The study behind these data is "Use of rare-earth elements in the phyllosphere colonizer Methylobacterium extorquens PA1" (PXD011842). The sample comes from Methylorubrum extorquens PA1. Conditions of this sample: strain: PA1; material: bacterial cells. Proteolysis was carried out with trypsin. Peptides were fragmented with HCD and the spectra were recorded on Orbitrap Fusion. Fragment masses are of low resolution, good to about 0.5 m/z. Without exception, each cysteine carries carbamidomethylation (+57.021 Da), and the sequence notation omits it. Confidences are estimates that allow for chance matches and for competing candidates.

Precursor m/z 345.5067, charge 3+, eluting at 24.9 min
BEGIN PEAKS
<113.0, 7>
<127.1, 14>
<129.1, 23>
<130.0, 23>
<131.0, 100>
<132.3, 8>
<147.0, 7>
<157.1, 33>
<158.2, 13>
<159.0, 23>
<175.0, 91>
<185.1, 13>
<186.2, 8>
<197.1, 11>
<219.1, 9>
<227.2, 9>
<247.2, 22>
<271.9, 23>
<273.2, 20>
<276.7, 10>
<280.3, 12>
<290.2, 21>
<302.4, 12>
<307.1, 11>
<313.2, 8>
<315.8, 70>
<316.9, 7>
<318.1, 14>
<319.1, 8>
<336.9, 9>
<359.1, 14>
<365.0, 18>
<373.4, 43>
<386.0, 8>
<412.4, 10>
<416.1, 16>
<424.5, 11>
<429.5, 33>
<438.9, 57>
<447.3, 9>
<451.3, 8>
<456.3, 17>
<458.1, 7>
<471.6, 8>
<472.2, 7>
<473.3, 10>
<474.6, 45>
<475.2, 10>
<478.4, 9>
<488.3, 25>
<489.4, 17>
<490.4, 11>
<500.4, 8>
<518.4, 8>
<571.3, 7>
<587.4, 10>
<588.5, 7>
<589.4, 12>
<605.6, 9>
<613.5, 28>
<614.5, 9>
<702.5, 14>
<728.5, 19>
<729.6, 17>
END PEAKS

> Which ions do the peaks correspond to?
175.0: y1; 280.3: y4 2+; 315.8: y5 2+; 438.9: y7 2+; 474.6: y8 2+; 159.0: b2; 589.4: b6; 157.1: y1-H2O; 458.1: b5-H2O; 571.3: b6-H2O; 131.0: a2; 290.2: y2 or b3; 373.4: y6 2+ or b7 2+

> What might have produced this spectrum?
SAMDAIRDR [0.99]

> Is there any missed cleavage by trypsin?
Cleavage did not occur after R7; the total is 1.

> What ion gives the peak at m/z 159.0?
m/z 159.0 is b2: the first 2 residues (SA), charge 1+.